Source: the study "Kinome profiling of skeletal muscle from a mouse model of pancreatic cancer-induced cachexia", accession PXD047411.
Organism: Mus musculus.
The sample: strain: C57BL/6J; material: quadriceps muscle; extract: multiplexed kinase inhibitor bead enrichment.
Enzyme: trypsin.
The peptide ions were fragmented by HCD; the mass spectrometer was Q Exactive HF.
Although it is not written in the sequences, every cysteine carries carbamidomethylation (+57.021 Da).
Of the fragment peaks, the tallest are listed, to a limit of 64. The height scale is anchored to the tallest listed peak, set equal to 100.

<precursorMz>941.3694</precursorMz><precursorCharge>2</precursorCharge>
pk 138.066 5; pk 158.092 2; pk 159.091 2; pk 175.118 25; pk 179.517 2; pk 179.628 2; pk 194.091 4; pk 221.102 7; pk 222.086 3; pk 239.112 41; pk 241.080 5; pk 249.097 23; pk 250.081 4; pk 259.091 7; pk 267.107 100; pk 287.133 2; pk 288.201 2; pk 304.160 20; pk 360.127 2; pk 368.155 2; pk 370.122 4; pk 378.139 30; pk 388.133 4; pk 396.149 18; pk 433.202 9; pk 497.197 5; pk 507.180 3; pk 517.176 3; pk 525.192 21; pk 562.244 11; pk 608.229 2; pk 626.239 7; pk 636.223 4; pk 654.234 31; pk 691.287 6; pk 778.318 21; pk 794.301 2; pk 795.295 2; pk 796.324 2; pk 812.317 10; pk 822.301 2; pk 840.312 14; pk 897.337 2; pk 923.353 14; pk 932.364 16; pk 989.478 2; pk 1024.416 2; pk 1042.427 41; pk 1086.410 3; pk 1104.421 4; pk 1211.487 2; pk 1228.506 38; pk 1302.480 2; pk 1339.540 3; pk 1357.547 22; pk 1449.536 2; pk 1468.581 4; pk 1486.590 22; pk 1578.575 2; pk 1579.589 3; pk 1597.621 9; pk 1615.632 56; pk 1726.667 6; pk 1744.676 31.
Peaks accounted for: y1+ 175.118, y2+ 304.160, y3+ 433.202, y4+ 562.244, y5+ 691.287, y6+ 778.318, y8+ 1042.427, y9+ 1228.506, y10+ 1357.547, y11+ 1486.590, y12+ 1615.632, y13+ 1744.676, b2+ 267.107, b3+ 396.149, b4+ 525.192, b5+ 654.234, b6+ 840.312, b8+ 1104.421, b11+ 1449.536, b12+ 1578.575, y1-NH3+ 158.092, y2-NH3+ 287.133, y8-H2O+ 1024.416, y9-NH3+ 1211.487, y10-H2O+ 1339.540, y11-H2O+ 1468.581, y12-H2O+ 1597.621, y13-H2O+ 1726.667, b2-H2O+ 249.097, b3-H2O+ 378.139, b4-H2O+ 507.180, b5-H2O+ 636.223, b6-H2O+ 822.301, b7-H2O+ 923.353, b8-H2O+ 1086.410, b10-H2O+ 1302.480, a2+ 239.112, a3+ 368.155, a4+ 497.197, a5+ 626.239, a6+ 812.317, prec-H2O++ 932.364, internal EE-H2O 241.080, internal EE 259.091, internal EEE-H2O 370.122, internal EEE 388.133, internal EEEE 517.176, imm W 159.091, b12+ M+1 1579.589
Assignment: HEEEEWTYSEEEER (confident)
Mods: none
Elemental formula: C79H108N20O34
Calculated mass: 1880.7337 Da
Error: -5.0 ppm
Matched intensity: 94%
From protein: Titin (Ttn, A2ASS6)
Residues: 10369-10382
Measured neutral mass: 1880.724 Da
Residues the ladder does not order: T7-Y8